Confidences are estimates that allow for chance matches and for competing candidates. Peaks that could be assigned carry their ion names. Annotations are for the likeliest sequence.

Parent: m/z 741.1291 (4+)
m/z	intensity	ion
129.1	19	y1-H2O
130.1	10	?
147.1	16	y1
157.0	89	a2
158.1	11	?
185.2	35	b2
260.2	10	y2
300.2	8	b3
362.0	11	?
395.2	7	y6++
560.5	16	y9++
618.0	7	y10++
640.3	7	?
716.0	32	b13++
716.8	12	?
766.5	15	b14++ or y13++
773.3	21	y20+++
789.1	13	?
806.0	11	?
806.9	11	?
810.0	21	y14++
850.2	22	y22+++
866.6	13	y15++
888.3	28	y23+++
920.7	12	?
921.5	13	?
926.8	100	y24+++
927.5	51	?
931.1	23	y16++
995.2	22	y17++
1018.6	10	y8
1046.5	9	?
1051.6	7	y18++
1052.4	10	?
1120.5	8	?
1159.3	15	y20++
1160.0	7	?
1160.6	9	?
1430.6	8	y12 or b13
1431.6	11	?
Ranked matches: {"ALDDMVNTLKEISTPVDTNDRELMLK": "confident"}
Mods: none
Chemical formula: C125H213N33O45S2
Calculated mass: 2960.4835 Da
Error: +1.3 ppm
Explained intensity: 71%
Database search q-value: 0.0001
Precursor neutral mass: 2960.487 Da

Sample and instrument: The material is from Xenopus laevis. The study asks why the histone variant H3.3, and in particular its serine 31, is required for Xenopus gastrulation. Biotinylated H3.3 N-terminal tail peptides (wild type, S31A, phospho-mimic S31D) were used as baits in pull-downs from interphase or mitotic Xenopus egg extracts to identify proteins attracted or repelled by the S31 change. Recorded for this sample: material: egg extract; extract: biotinylated H3.3 N-terminal tail peptide pull-down, streptavidin beads. The proteins were cleaved with trypsin. For these measurements the instrument was Orbitrap Fusion and fragmentation was done by HCD. MS2 resolution: low (0.5 m/z tolerance).